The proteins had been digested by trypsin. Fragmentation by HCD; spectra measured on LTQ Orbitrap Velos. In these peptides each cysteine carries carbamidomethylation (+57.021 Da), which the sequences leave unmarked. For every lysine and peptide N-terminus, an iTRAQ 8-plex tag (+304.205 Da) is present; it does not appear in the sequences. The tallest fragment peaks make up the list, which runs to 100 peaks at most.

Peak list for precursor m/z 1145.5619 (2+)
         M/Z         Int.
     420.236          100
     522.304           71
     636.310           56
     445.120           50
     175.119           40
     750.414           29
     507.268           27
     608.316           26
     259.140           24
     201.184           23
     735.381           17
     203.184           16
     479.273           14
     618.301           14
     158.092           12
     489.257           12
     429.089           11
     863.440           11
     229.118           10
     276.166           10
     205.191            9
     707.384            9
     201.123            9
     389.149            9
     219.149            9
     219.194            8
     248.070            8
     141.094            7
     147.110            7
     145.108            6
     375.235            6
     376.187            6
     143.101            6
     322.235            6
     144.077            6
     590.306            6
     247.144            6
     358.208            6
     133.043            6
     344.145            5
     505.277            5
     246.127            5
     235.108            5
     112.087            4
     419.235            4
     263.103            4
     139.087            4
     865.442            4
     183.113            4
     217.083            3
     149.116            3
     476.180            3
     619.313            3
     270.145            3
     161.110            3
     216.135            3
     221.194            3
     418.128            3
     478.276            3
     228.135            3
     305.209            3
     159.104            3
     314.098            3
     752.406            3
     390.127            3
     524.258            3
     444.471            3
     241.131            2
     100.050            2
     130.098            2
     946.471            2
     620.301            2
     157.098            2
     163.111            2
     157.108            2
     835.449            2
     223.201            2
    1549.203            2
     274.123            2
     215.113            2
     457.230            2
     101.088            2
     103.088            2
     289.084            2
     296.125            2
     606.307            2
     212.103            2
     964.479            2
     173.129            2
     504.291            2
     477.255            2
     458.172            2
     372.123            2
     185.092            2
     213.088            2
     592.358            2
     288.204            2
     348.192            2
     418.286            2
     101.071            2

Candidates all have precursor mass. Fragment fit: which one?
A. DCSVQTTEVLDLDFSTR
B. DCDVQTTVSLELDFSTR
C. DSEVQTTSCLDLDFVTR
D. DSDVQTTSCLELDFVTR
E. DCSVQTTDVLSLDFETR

(C)
Matched b and y ions by option: 3 for A, 3 for B, 12 for C, 8 for D and 3 for E.

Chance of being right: 0.99
Peak identities:
175.12: y1
276.17: y2
375.24: y3
522.30: y4
750.41: y6
865.44: y7
420.24: b1
507.27: b2
636.31: b3
735.38: b4
863.44: b5
964.48: b6
157.11: y1-H2O
158.09: y1-NH3
259.14: y2-NH3
358.21: y3-NH3
504.29: y4-H2O
505.28: y4-NH3
619.31: y5-H2O
620.30: y5-NH3
489.26: b2-H2O
618.30: b3-H2O
946.47: b6-H2O
479.27: a2
608.32: a3
707.38: a4
835.45: a5
173.13: VT-CO internal
183.11: VT-H2O internal
201.12: VT internal
217.08: SE internal
219.15: FV-CO internal
228.14: VQ internal
229.12: EV internal
235.11: DF-CO internal
246.13: CL-CO internal
247.14: FV internal
248.07: SC internal
263.10: DF internal
274.12: CL internal
344.15: DLD internal
348.19: FVT internal
376.19: LDF internal
389.15: CLD internal
457.23: LDLD internal
476.18: SCLD internal
101.07: immonium Q
112.09: immonium R-NH3
133.04: immonium C(cam)
305.21: whole tag